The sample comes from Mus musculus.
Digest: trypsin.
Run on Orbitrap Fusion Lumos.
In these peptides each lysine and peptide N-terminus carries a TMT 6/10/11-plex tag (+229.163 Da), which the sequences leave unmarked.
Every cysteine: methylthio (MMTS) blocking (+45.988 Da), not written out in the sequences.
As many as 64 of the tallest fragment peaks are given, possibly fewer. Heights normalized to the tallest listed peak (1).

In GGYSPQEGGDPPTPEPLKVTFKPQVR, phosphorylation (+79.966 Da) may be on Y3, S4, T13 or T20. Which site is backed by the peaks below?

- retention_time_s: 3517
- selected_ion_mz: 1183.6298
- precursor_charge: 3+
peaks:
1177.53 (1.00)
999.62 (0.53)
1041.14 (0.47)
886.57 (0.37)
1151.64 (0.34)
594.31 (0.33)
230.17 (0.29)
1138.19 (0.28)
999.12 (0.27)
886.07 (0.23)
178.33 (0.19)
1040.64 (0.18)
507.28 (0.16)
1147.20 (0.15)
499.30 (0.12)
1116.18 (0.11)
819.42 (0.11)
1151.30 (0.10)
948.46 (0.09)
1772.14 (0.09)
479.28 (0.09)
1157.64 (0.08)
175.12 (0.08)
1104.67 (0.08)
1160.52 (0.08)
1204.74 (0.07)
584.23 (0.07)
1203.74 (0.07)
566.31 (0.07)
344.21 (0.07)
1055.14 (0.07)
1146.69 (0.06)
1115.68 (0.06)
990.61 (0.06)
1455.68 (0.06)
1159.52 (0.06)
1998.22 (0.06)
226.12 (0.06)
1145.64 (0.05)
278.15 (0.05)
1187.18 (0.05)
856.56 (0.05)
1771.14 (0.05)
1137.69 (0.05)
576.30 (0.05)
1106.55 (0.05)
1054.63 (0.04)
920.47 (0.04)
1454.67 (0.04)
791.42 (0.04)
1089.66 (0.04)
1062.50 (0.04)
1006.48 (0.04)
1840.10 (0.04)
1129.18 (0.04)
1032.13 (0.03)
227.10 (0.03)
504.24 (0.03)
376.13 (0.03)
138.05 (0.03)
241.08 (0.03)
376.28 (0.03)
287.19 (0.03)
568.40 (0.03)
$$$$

A fit to y11^2 at 886.07, y13^2 at 999.12 and y7 at 1104.67 is obtained with T13 and not with T20. ion(s): b4 at 594.31, b6 at 819.42 and b10 at 1177.53 | fits: T13 | does not fit: S4. Checked against b3 at 507.28, b4 at 594.31 and b10 at 1177.53: T13 fits, no fit for Y3. The residue carrying it is T13: GGYSPQEGGDPPT(ph)PEPLKVTFKPQVR.

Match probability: 99%
Assigned peaks:
175.12  y1
226.12  int PQ
227.10  int PE
230.17  tag ion
287.19  b1
344.21  b2
376.13  int PPT(ph)
479.28  a3
499.30  y4
507.28  b3
566.31  a4
568.40  int PLK
576.30  b4-H2O
584.23  int PQEGGD
594.31  b4
791.42  a6
819.42  b6
856.56  y5
886.07  y11^2
886.57  y11^2 iso1
920.47  a7
948.46  b7
990.61  y13-NH3^2
999.12  y13^2
999.62  y13^2 iso1
1040.64  y14-H3PO4^2
1062.50  b9
1104.67  y7
1137.69  y16-H3PO4^2
1159.52  b10-H2O
1160.52  b10-H2O iso1
1177.53  b10
1203.74  y8
1204.74  y8 iso1
1454.67  b13-H3PO4
1455.68  b13-H3PO4 iso1
1771.14  y11
1772.14  y11 iso1